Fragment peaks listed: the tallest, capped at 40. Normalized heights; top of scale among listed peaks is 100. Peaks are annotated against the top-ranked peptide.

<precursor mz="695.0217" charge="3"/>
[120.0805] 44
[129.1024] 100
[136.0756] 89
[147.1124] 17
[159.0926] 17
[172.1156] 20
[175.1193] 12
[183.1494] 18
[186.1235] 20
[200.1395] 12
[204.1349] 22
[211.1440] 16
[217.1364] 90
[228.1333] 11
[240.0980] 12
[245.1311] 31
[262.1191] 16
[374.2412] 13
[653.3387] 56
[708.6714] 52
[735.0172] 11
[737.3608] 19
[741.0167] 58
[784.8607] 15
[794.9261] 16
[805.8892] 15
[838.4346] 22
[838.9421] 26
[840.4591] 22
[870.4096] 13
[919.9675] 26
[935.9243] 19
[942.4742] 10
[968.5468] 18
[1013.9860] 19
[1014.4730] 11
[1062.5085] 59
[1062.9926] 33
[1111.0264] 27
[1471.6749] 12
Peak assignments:
m/z 147.1124: y1+
m/z 204.1349: y2+
m/z 374.2412: y4+
m/z 840.4591: y8+
m/z 968.5468: y9+
m/z 794.9261: y15++
m/z 838.4346: y16++
m/z 919.9675: y17++
m/z 245.1311: b2+
m/z 129.1024: y1-H2O+
m/z 186.1235: y2-H2O+
m/z 217.1364: a2+
m/z 228.1333: int GIG
m/z 120.0805: imm. F
m/z 136.0756: imm. Y
m/z 838.9421: y16++ iso1
First choice: MLYSSSFDALKHSLEGIGK (90%)
Calculated monoisotopic mass: 2082.0456 Da; Precursor error: -1.1 ppm; Intensity explained: 51%; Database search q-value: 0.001; Observed mass: 2082.043 Da; Stretches of unproven order: M1-L2, S5-L10, H12-E15, G16-I17

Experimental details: The sample was digested using trypsin. For these measurements the instrument was Q Exactive HF.